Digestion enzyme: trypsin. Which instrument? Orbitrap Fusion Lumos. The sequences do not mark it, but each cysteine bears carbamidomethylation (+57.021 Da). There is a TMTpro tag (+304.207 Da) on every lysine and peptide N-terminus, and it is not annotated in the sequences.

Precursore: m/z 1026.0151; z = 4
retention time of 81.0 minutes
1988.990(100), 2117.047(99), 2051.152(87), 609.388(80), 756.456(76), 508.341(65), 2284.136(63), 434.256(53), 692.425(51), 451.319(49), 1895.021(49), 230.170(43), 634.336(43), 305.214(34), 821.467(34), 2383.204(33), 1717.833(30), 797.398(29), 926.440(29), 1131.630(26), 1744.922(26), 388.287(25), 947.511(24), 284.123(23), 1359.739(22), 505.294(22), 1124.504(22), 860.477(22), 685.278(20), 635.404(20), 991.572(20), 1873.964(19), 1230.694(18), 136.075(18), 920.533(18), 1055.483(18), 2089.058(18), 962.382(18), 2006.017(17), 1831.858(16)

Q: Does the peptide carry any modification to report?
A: No, nothing to report.

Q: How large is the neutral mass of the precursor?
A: 4100.031 Da; that is (m/z − 1.00728) times 4.

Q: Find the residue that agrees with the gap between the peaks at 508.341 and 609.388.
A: The distance between the peaks is 101.047, which fits the residue mass of threonine (T), 101.048.

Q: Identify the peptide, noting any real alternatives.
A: EAEYEESVAKEDQPAVPGETQGDNYFTGK 99%

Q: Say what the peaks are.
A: 136.08 = imm Y, 284.12 = internal PGE, 305.21 = cleaved tag, 434.26 = b1, 451.32 = y1, 505.29 = b2, 508.34 = y2, 609.39 = y3, 634.34 = b3, 756.46 = y4, 797.40 = b4, 926.44 = b5, 1055.48 = b6, 1124.50 = b7-H2O, 1717.83 = y13, 1744.92 = b10, 1873.96 = b11, 1988.99 = b12, 2089.06 = a13, 2117.05 = b13

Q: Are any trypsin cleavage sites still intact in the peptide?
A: missed=1; after K10.

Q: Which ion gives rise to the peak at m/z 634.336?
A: What appears at m/z 634.336 is b3, namely the first 3 residues (EAE), charge 1+.

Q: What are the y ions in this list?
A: y1, y2, y3, y4 and y13.